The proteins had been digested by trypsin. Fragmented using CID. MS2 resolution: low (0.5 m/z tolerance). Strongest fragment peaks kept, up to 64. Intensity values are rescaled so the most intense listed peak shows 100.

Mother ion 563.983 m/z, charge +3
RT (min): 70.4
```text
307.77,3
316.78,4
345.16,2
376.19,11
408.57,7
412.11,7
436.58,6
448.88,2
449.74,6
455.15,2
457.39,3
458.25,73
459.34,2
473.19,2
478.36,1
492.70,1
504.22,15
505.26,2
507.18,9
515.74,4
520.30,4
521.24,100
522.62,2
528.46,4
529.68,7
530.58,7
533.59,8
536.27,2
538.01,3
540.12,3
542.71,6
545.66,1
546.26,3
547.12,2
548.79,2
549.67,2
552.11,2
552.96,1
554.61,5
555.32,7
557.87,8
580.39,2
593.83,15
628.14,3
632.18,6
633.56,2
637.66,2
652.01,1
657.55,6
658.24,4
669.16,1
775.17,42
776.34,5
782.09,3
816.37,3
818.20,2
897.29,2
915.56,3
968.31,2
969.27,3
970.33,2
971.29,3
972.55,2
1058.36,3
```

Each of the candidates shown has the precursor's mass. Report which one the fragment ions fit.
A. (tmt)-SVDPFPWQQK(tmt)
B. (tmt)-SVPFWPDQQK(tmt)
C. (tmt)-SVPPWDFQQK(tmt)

Answer A: (tmt)-SVDPFPWQQK(tmt). Matched ions (b and y): 12 for A, 7 for B and 6 for C.

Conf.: confident
Explained peaks:
y1	376.19
y5++	458.25
y2	504.22
y2 isotope	505.26
b7-H2O++ or b7-NH3++	521.24
p-H2O+++	557.87
y7++	580.39
b8++	593.83
b4	628.14
y3	632.18
b5	775.17
b5 isotope	776.34
b7	1058.36